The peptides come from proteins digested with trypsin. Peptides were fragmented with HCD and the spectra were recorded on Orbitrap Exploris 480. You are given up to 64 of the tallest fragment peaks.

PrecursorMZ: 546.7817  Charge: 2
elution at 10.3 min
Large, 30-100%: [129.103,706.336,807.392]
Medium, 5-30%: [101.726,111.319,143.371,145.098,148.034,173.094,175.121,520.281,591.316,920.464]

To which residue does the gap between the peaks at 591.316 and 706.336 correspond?
Taking the difference yields 115.020, in agreement with aspartate (D), residue mass 115.027.

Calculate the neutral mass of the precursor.
Evaluating 2 × (m/z − 1.00728) gives 1091.549 Da.

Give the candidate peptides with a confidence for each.
ATITDATSGQK (very strong)

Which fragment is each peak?
m/z 129.103: y1-H2O
m/z 145.098: a2
m/z 173.094: b2
m/z 520.281: y5
m/z 591.316: y6
m/z 706.336: y7
m/z 807.392: y8
m/z 920.464: y9

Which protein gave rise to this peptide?
DNA 3'-5' helicase (recB, A0A4P6HKU4, Solidesulfovibrio carbinolicus), residues 675 to 685.

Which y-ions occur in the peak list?
y5, y6, y7, y8 and y9.

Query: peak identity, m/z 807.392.
The ion y8 gives the peak at m/z 807.392; it corresponds to the last 8 residues (TDATSGQK), charge 1+.

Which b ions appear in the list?
b2.